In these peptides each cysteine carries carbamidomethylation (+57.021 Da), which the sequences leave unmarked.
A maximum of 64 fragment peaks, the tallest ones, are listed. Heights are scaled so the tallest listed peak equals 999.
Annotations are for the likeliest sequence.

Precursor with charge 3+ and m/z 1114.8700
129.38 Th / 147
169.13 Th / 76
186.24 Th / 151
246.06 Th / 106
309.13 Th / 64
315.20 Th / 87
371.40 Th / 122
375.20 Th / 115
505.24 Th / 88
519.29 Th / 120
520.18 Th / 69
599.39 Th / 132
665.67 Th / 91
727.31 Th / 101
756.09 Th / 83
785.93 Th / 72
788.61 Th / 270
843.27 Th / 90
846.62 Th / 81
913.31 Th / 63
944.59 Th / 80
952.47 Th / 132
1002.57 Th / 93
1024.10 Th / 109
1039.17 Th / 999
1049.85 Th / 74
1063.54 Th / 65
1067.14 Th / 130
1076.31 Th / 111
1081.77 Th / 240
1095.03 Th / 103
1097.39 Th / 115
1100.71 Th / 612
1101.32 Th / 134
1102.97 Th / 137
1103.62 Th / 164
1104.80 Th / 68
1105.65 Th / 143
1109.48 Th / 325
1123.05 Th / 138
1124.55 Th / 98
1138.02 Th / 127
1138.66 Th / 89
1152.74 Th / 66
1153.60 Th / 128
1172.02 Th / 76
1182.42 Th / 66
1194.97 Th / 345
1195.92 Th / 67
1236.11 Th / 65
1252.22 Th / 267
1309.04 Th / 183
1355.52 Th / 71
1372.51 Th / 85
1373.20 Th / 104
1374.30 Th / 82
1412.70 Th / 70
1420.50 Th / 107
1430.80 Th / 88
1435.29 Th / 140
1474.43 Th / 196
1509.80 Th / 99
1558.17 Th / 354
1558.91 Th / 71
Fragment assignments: no assignments
Candidates, best first: no confident match
Observed mass: 3341.588 Da

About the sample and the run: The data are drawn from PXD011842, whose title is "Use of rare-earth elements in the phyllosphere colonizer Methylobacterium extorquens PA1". The analysed material came from Methylorubrum extorquens PA1. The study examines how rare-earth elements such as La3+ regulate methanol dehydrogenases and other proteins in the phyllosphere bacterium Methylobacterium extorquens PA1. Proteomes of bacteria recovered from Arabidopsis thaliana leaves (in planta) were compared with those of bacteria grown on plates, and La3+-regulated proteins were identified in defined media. Experimental condition: strain: PA1; material: bacterial cells. Proteolysis was carried out with trypsin. The mass spectrometer used was Orbitrap Fusion, with HCD as the fragmentation method. Fragment m/z values are accurate only to about 0.5.